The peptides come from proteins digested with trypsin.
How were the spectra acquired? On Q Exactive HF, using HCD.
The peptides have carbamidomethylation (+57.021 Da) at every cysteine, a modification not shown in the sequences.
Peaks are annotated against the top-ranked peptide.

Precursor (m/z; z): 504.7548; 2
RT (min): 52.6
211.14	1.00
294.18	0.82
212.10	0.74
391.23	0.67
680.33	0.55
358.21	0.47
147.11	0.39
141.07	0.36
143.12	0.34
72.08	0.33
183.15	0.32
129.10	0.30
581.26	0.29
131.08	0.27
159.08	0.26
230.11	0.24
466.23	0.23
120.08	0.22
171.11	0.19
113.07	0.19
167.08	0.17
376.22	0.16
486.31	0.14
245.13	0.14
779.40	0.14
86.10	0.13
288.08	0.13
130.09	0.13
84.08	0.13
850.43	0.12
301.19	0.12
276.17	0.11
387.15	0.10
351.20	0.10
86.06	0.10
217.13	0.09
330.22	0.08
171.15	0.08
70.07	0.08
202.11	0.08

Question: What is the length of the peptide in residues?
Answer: 10 residues.

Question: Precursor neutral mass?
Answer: The calculation (m/z − 1.00728) × 2 returns 1007.495 Da.

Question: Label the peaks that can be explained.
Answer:
147.11 → y1
294.18 → y2
466.23 → y4
581.26 → y5
680.33 → y6
850.43 → y8
159.08 → b2
230.11 → b3
129.10 → y1-18
130.09 → y1-17
276.17 → y2-18
141.07 → b2-18
212.10 → b3-18
131.08 → a2
143.12 → internal AV-28
171.11 → internal AV
288.08 → internal DGD
387.15 → internal VDGD
72.08 → imm. V
84.08 → imm. K-17
120.08 → imm. F

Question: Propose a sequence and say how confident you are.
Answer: GTAVVDGDFK, probability 0.99

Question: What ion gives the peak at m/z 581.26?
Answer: Ion y5 is the peak at m/z 581.26: the last 5 residues (DGDFK), charge 1+.

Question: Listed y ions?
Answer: y1, y2, y4, y5, y6 and y8.

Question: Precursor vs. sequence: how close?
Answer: By calculation the m/z is 504.7535, which means an error of +2.6 ppm.